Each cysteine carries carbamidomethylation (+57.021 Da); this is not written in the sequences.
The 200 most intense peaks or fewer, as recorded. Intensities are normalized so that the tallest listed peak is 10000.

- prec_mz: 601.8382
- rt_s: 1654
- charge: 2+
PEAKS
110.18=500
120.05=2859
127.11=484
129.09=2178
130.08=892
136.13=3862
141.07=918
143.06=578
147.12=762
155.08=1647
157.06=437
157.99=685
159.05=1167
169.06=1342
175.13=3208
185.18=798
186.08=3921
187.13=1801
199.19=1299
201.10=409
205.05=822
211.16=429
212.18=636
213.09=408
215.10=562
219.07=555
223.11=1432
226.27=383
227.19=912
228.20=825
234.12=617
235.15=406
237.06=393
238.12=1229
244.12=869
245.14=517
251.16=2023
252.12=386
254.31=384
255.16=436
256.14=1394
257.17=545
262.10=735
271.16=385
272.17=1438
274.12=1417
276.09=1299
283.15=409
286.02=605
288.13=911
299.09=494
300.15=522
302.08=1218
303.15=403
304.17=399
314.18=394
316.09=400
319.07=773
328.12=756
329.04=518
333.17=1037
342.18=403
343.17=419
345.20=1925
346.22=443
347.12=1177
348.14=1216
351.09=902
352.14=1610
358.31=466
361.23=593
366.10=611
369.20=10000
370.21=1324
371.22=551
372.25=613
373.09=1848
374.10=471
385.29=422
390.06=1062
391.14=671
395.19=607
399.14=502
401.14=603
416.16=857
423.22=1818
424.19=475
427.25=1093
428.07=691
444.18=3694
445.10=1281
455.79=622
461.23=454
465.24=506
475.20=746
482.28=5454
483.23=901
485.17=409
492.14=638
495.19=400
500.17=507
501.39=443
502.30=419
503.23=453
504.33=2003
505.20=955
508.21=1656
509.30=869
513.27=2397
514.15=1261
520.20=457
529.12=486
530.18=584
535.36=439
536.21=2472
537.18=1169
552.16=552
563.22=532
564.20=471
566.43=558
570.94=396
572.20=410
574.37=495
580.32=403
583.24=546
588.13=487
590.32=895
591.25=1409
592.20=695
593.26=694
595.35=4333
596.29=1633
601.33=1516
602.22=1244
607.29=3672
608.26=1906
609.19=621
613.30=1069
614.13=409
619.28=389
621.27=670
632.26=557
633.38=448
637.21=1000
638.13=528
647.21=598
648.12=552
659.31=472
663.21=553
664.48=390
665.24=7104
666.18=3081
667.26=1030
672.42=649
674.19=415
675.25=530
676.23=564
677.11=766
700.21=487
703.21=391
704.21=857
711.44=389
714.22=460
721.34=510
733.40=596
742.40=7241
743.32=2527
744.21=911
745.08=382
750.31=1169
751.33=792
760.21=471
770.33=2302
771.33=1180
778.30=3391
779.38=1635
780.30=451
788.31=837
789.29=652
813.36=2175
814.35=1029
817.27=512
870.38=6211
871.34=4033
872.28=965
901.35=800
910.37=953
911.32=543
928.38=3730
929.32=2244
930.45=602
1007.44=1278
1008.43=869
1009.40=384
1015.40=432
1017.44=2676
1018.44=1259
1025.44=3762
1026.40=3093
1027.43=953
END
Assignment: ANFGAFILPPR 0.99
Molecular formula: C58H87N15O13
Calculated monoisotopic mass: 1201.6608 Da
Error: +0.9 ppm
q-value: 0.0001
Order taken from the database: A1-N2
Annotation:
175.13 → y1
272.17 → y2
369.20 → y3
482.28 → y4
595.35 → y5
742.40 → y6
813.36 → y7
870.38 → y8
1017.44 → y9
186.08 → b2
333.17 → b3
390.06 → b4
461.23 → b5
721.34 → b7
157.06 → y1-H2O
255.16 → y2-NH3
352.14 → y3-NH3
465.24 → y4-NH3
169.06 → b2-NH3
316.09 → b3-NH3
373.09 → b4-NH3
444.18 → b5-NH3
591.25 → b6-NH3
120.05 → immonium F
370.21 → y3+i
374.10 → b4-NH3+i
445.10 → b5-NH3+i
483.23 → y4+i
592.20 → b6-NH3+i
596.29 → y5+i
743.32 → y6+i
814.35 → y7+i
871.34 → y8+i
1018.44 → y9+i

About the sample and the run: Species in the dataset: Drosophila melanogaster and Homo sapiens. The sample: strain: S2. The digest was prepared with trypsin. Recorded on Orbitrap Fusion. Fragment m/z values are accurate only to about 0.5.